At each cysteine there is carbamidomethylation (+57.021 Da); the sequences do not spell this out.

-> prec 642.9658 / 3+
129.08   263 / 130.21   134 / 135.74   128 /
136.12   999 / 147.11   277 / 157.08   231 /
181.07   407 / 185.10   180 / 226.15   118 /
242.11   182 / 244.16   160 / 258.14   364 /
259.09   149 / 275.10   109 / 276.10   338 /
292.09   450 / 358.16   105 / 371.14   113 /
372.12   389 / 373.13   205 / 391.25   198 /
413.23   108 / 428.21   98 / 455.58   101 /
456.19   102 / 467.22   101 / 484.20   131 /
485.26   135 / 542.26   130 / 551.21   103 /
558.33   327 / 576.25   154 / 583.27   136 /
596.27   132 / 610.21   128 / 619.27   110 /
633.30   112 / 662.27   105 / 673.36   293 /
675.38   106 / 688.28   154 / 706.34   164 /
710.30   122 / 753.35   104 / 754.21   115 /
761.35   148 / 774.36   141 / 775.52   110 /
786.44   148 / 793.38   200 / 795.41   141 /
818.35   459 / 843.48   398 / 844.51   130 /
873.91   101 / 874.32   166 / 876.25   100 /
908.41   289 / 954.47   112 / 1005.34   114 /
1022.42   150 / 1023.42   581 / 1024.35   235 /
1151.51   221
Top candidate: YQIEEIKN(deam)DSSEVDEK (98%)
Elemental formula: C81H127N19O35; Calculated mass: 1925.8742 Da; Error: +0.7 ppm; Bond coverage: 10 of 15; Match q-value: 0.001
Labelled peaks:
129.08   263 (y(1)-18) / 130.21   134 (?) / 135.74   128 (?) /
136.12   999 (immonium Y) / 147.11   277 (y(1)) / 157.08   231 (?) /
181.07   407 (?) / 185.10   180 (?) / 226.15   118 (?) /
242.11   182 (?) / 244.16   160 (?) / 258.14   364 (y(2)-18) /
259.09   149 (?) / 275.10   109 (b(2)-17) / 276.10   338 (y(2)) /
292.09   450 (b(2)) / 358.16   105 (?) / 371.14   113 (?) /
372.12   389 (?) / 373.13   205 (?) / 391.25   198 (y(3)) /
413.23   108 (?) / 428.21   98 (?) / 455.58   101 (?) /
456.19   102 (?) / 467.22   101 (?) / 484.20   131 (?) /
485.26   135 (?) / 542.26   130 (?) / 551.21   103 (?) /
558.33   327 (?) / 576.25   154 (y(10)(2+)) / 583.27   136 (?) /
596.27   132 (?) / 610.21   128 (?) / 619.27   110 (y(5)) /
633.30   112 (?) / 662.27   105 (?) / 673.36   293 (?) /
675.38   106 (?) / 688.28   154 (y(6)-18 or y(12)-18(2+)) / 706.34   164 (y(6)) /
710.30   122 (b(12)-18(2+)) / 753.35   104 (?) / 754.21   115 (?) /
761.35   148 (?) / 774.36   141 (?) / 775.52   110 (?) /
786.44   148 (?) / 793.38   200 (y(7)) / 795.41   141 (?) /
818.35   459 (y(14)(2+)) / 843.48   398 (?) / 844.51   130 (?) /
873.91   101 (?) / 874.32   166 (?) / 876.25   100 (?) /
908.41   289 (y(8)) / 954.47   112 (?) / 1005.34   114 (?) /
1022.42   150 (?) / 1023.42   581 (y(9)) / 1024.35   235 (y(9) isotope) /
1151.51   221 (y(10))

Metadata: Organism(s): Trichodesmium erythraeum IMS101. The sample: strain: IMS101. Digestion was done with trypsin. Measurements were performed with Orbitrap Fusion as the instrument. MS2 resolution: low (0.5 m/z tolerance).